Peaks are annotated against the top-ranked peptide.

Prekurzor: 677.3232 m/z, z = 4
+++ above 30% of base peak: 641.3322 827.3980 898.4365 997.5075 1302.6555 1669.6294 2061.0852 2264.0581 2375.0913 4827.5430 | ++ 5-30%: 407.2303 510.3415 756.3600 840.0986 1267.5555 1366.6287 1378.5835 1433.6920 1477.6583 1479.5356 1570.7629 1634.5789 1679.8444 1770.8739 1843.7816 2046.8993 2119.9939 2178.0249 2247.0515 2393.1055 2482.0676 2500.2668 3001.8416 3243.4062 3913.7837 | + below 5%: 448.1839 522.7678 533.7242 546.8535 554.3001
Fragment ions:
y3 +PYK: 407.2303
y4 +F: 554.3001
y5 +S: 641.3322
y6 +D: 756.3600
y7 +A: 827.3980
y8 +A: 898.4365
y9 +V: 997.5075
y12 +PAH: 1302.6555
y13 +M: 1433.6920
y14 +H: 1570.7629
y16 +TV: 1770.8739
y19 +GYE: 2119.9939
y21 +SG: 2264.0581
y22 +E: 2393.1055
y22-H2O: 2375.0913
Candidates, best first:
- EAIESGGYETVHMPAHVAADSFPYK: 99%
Chemical formula: C121H176N30O39S | Theoretical neutral mass: 2705.2432 Da | Precursor mass error: +7.6 ppm | Explained intensity: 56% | Protein: Putative glutamine amidotransferase domain-containing protein (CD630_03040, Q18D46) | Order taken from the database: E1-I3, S5-G6, G7-E9, T10-V11, P14-H16, P23-K25

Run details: Material from Clostridioides difficile 630 was analysed. Recorded for this sample: strain: 630; method: 15N metabolic labelling; ZIC-HILIC fractionation; nanoLC FT-ICR MS/MS. Cleaved with trypsin.